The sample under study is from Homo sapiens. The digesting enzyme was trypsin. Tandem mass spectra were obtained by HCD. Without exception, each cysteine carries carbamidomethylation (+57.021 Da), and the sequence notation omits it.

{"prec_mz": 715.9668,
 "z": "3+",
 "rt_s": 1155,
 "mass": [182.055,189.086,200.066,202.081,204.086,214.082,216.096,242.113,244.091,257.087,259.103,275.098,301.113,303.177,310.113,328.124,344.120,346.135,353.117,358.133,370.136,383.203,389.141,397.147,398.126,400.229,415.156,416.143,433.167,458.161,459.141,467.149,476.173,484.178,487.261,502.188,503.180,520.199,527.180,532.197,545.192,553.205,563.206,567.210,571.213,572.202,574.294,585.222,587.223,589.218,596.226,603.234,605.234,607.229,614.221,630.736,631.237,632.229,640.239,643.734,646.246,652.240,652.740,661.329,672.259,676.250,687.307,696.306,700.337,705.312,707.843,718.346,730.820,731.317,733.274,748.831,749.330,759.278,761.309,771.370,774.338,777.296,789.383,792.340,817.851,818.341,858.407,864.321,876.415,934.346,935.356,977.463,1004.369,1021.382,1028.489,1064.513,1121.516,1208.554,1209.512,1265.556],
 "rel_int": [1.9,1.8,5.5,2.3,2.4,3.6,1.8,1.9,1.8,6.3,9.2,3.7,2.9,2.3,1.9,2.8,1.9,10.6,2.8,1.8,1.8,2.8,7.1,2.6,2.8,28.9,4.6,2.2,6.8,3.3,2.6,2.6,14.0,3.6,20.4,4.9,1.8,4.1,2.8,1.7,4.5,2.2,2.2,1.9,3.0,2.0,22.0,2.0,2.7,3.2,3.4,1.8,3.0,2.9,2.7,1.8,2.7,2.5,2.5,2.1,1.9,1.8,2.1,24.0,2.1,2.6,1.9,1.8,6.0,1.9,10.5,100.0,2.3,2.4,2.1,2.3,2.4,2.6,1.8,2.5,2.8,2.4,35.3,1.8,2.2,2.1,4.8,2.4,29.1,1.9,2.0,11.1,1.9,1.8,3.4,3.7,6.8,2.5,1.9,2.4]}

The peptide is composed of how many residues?
25 residues long.

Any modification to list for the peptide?
Yes. Present: carbamylation on the N-terminus.

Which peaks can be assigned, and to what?
303.177 y3
400.229 y4
487.261 y5
574.294 y6
661.329 y7
718.346 y8
789.383 y9
876.415 y10
977.463 y11
1121.516 y13
1208.554 y14
705.312 y17²⁺
748.831 y18²⁺
792.340 y19²⁺
275.098 b3
389.141 b4
476.173 b5
563.206 b6
383.203 y4-NH3
700.337 y8-H2O
771.370 y9-H2O
858.407 y10-H2O
696.306 y17-H2O²⁺
200.066 b2-H2O
257.087 b3-H2O
458.161 b5-H2O
459.141 b5-NH3
545.192 b6-H2O
632.229 b7-H2O
189.086 internal ST
202.081 internal NS
216.096 internal SAG
242.113 internal SPG
259.103 internal SGN
346.135 internal SGNS
749.330 y18²⁺ isotope

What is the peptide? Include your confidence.
* (+43.01)-SSGNSSSSGSGSGSTSAGSSSPGAR (99%)

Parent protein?
Aspartyl/asparaginyl beta-hydroxylase (ASPH, Q12797), residues 9 to 33.